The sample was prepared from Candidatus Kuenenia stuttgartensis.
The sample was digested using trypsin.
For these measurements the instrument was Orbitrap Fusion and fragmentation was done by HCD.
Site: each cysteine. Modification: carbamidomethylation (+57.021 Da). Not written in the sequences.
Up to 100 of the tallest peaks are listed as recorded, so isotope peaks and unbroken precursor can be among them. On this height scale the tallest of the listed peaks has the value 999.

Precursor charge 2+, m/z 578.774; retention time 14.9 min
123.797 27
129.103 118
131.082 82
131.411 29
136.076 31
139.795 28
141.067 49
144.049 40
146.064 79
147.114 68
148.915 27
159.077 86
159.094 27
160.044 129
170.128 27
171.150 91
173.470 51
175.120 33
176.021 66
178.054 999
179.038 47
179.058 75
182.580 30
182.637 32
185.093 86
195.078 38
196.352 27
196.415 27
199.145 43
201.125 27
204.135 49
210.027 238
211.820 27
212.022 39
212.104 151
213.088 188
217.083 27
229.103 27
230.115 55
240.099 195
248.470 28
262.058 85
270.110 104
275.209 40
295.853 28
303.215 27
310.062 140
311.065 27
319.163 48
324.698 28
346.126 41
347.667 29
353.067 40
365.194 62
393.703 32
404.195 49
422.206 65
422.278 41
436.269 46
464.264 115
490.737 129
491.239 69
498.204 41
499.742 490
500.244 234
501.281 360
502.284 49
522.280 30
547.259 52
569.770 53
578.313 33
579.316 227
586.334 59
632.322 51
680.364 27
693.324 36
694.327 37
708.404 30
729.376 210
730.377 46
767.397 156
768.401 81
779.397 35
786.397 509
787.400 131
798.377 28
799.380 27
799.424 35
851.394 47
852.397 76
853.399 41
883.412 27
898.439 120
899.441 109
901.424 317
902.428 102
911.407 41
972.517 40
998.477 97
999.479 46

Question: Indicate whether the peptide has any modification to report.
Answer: None to report.

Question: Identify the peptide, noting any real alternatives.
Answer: SAPDGPMPQTR [secure]

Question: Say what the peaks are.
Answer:
131.082	a2
141.067	b2-H2O
159.077	b2
175.120	y1
270.110	internal PDG
365.194	y6^2
393.703	y7^2
490.737	y9-H2O^2
491.239	y9-H2O^2 M+1
498.204	internal PDGPM
499.742	y9^2
500.244	y9^2 M+1
501.281	y4
502.284	y4 M+1
569.770	parent-H2O^2
632.322	y5
729.376	y6
730.377	y6 M+1
786.397	y7
787.400	y7 M+1
883.412	y8-H2O
901.424	y8
902.428	y8 M+1
998.477	y9
999.479	y9 M+1

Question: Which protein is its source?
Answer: Elongation factor Tu (tufA, Q1Q123, Kuenenia stuttgartiensis), residues 107 to 117 (shared; other genes: 1).